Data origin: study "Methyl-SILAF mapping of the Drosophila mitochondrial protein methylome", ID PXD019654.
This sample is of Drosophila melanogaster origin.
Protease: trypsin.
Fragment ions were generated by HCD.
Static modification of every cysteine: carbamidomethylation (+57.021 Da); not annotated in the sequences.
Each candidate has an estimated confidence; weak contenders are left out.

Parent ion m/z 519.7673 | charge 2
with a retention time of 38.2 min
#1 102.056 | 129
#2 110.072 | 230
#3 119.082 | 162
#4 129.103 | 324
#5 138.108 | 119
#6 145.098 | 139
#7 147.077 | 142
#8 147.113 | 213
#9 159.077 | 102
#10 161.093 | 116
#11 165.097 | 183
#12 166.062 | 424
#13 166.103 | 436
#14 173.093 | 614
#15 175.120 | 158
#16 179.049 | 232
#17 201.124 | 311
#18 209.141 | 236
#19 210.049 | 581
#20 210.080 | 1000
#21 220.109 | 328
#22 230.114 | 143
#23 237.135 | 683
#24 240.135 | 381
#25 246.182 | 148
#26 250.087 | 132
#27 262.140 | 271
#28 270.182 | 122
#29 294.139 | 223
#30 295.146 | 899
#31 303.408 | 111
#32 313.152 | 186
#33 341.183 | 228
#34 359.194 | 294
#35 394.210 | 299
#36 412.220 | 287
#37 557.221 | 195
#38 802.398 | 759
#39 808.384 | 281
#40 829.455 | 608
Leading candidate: VHPETNDVK, probability 90%
Mods: none; Molecular formula: C44H71N13O16; Monoisotopic mass: 1037.5142 Da; Matched intensity: 22%; Order not fixed by the main ion series: V1-H2, P3-D7
Fragment matches: Imm-E at 102.056; Imm-H at 110.072; y1-H2O at 129.103; y1 at 147.113; a2 at 209.141; b2 at 237.135; y2 at 246.182; y7 at 802.398